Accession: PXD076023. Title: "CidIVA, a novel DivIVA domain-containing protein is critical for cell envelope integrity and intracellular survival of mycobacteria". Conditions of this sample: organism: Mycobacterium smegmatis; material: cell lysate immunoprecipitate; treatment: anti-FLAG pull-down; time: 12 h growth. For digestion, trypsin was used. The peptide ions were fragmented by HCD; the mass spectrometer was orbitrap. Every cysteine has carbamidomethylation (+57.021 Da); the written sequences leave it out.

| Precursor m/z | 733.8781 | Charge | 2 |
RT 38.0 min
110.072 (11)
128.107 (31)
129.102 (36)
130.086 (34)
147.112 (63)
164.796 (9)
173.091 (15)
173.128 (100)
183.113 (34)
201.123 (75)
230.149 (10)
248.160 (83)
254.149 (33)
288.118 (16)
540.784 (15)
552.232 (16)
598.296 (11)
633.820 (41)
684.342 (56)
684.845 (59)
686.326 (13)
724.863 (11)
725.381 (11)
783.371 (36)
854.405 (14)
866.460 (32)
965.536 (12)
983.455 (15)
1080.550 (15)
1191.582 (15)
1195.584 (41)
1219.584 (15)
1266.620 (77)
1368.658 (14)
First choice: VTADDVYREGITK
Confidence in the match: 0.99
PTMs: none
Formula: C63H103N17O23
Calculated monoisotopic mass: 1465.7413 Da
Precursor error: +0.3 ppm
Explained intensity: 83%
Bond coverage: 8 of 12
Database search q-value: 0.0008
Observed mass: 1465.742 Da
Annotated peaks:
110.072 (11) n/a
128.107 (31) n/a
129.102 (36) y1-H2O
130.086 (34) y1-NH3
147.112 (63) y1
164.796 (9) n/a
173.091 (15) int TA
173.128 (100) a2
183.113 (34) b2-H2O
201.123 (75) b2
230.149 (10) y2-H2O
248.160 (83) y2
254.149 (33) b3-H2O
288.118 (16) int TAD
540.784 (15) y9²⁺
552.232 (16) n/a
598.296 (11) y10²⁺
633.820 (41) y11²⁺
684.342 (56) y12²⁺
684.845 (59) y12²⁺ M+1
686.326 (13) n/a
724.863 (11) parent-H2O²⁺
725.381 (11) n/a
783.371 (36) n/a
854.405 (14) n/a
866.460 (32) y7
965.536 (12) y8
983.455 (15) n/a
1080.550 (15) y9
1191.582 (15) n/a
1195.584 (41) y10
1219.584 (15) b11
1266.620 (77) y11
1368.658 (14) n/a